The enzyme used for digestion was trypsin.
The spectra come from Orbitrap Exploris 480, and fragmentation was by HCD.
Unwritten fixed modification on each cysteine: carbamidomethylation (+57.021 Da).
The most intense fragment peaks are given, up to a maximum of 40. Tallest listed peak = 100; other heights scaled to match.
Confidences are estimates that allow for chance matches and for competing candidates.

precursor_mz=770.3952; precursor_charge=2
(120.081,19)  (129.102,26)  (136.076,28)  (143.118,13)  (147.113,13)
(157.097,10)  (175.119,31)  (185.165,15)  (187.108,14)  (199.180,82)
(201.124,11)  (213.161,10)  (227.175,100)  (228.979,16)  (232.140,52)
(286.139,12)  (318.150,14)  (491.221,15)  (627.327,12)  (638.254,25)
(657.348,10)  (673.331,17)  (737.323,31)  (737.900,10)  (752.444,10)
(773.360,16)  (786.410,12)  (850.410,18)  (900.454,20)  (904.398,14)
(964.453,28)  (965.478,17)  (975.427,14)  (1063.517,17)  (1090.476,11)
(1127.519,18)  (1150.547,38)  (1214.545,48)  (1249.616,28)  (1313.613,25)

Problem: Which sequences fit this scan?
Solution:
* ILVSYNLVM[Oxidation]SGN[Deamidated]GR: high, 99%

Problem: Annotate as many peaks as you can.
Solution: b2+ at 227.18, a2+ at 199.18, y2+ at 232.14, y11+ at 1214.55, y11-CH4SO+ at 1150.55, y7+ at 737.32, y1+ at 175.12, imm(Y) at 136.08, y9+ at 964.45, y12-CH4SO+ at 1249.62, y6+ at 638.25, y12+ at 1313.61, y9-CH4SO+ at 900.45, y8+ at 850.41, y10+ at 1127.52, y10-CH4SO+ at 1063.52, y5+ at 491.22, internal LV-CO at 185.17, internal VS at 187.11, y8-CH4SO+ at 786.41, internal LV at 213.16

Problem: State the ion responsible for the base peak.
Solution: It is b2+ at m/z 227.175: the first 2 residues (IL), charge 1+.

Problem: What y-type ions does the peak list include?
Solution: y1, y2, y5, y6, y7, y8, y9, y10, y11 and y12.